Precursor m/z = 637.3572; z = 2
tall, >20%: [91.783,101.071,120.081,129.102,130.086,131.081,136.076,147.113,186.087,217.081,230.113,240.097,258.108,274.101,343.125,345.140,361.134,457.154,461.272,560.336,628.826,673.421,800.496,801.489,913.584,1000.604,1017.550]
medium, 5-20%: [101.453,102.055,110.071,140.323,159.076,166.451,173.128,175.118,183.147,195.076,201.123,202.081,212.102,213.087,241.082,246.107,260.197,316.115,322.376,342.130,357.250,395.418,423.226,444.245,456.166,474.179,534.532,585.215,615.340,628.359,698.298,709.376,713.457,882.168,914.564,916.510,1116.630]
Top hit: [Carbamidomethyl]-TDSLSSLRPIK (80%); alternatively TD[Carbamidomethyl]SLSSLRPIK (5%); alternatively other (15%)
Measured neutral mass: 1272.700 Da
Peak assignments under the best match:
y1-18 129.102
y1-17 130.086
a1 131.081
y1 147.113
b1 159.076
a2 246.107
y2 260.197
b2 274.101
b3-18 343.125
y3 357.250
b3 361.134
precursor-18(2+) 628.359
y6 713.457
y7 800.496
y8 913.584
y9 1000.604

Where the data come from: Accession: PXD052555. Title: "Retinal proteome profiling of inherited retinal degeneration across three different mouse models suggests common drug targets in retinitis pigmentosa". Taxonomy: Mus musculus. Frozen retinas ground in liquid nitrogen, lysed in SDC buffer, reduced with TCEP, alkylated with chloroacetamide, digested with Lys-C and trypsin, desalted on C18; label-free DDA LC-MS/MS on Q Exactive, MaxQuant/MaxLFQ quantification. Sample conditions: material: retina; genotype: Pde6b rd10 homozygous; health: retinitis pigmentosa model; time: postnatal day 38; setting: dark rearing to postnatal day 28, then cyclic light rearing for 9 days; sex: female. enzyme=trypsin. Fragmentation by HCD; spectra measured on Q Exactive.